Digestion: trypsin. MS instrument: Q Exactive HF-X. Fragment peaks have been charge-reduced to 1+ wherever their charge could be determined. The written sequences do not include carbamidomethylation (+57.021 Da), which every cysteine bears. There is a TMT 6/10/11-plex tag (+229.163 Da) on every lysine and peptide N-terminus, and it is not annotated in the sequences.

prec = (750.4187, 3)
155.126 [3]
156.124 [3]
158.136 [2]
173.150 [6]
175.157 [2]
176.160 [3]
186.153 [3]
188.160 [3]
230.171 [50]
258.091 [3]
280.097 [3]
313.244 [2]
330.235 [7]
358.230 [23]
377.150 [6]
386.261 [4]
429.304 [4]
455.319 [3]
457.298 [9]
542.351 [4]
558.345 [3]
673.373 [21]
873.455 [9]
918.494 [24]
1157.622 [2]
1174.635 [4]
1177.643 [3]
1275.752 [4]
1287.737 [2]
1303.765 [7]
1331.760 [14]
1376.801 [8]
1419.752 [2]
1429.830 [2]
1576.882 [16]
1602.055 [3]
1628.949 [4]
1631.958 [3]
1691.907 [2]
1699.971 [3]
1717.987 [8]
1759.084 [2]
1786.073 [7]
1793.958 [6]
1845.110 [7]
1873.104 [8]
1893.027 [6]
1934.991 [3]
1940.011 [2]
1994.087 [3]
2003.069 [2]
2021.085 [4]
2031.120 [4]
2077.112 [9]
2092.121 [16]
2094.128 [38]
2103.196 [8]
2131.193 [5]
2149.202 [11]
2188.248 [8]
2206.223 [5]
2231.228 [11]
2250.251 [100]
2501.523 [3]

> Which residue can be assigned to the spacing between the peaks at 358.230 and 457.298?
Observed difference: 99.068. Matching residue: valine (V). Residue mass: 99.068.

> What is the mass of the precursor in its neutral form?
Applying (m/z − 1.00728) × 3 yields 2248.234 Da.

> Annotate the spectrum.
230.171 = tag ion, 280.097 = y2, 330.235 = a1, 358.230 = b1, 377.150 = y3, 429.304 = a2, 457.298 = b2, 542.351 = int(PKS), 558.345 = b3, 673.373 = b4, 873.455 = b6, 918.494 = y6, 1275.752 = y7, 1303.765 = a8, 1331.760 = b8, 1376.801 = y8, 1576.882 = y10, 1691.907 = y11, 1786.073 = b10, 1845.110 = a11, 1873.104 = b11

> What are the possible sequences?
  QVTDAETKPKSPCT, 99%

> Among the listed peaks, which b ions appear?
b1, b2, b3, b4, b6, b8, b10 and b11.

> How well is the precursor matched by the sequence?
The computed m/z is 750.4187; the error is therefore 0.0 ppm.